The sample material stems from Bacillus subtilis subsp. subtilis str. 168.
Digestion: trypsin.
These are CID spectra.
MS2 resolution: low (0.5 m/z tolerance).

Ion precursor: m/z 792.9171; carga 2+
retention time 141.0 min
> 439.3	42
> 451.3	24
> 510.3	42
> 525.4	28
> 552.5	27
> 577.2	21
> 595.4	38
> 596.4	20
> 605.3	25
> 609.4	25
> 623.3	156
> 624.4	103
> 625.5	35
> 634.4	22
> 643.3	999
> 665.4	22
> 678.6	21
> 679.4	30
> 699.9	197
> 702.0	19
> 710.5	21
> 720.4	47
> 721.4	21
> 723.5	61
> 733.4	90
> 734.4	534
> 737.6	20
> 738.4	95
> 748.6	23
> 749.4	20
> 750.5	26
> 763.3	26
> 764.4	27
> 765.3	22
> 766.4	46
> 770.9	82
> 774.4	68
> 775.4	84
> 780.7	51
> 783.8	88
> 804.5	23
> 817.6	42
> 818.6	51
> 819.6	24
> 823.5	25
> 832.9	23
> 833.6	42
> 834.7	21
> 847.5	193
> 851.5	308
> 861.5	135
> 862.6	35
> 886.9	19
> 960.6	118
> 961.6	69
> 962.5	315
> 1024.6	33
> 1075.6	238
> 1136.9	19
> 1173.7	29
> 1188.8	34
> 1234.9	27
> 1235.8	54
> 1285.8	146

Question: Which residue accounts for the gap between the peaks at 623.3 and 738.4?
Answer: Peak-to-peak difference 115.1; matches aspartate (D), residue mass 115.0.

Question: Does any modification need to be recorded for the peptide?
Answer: No, none to report.

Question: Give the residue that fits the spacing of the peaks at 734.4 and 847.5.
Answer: The interval measures 113.1 and matches leucine or isoleucine (L/I), residue mass 113.1.

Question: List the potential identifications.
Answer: GELPILDLPADFER
Assignment confidence: near certain

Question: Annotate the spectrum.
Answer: {"y3": 451.3, "y6": 734.4, "y7": 847.5, "y8": 962.5, "y9": 1075.6, "y10": 1188.8, "y11": 1285.8, "y11++": 643.3, "y12++": 699.9, "y13++": 764.4, "b5": 510.3, "b6": 623.3, "b7": 738.4, "b8": 851.5, "b6-H2O": 605.3, "b7-H2O": 720.4, "b8-H2O": 833.6, "a6": 595.4, "a7": 710.5, "a8": 823.5, "precursor-H2O++": 783.8, "b7-H2O isotope": 721.4, "b8-H2O isotope": 834.7}

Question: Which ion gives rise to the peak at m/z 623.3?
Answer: Identity of m/z 623.3: b6 - the first 6 residues (GELPIL), charge 1+.

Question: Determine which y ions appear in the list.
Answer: y3, y6, y7, y8, y9, y10, y11, y12 and y13.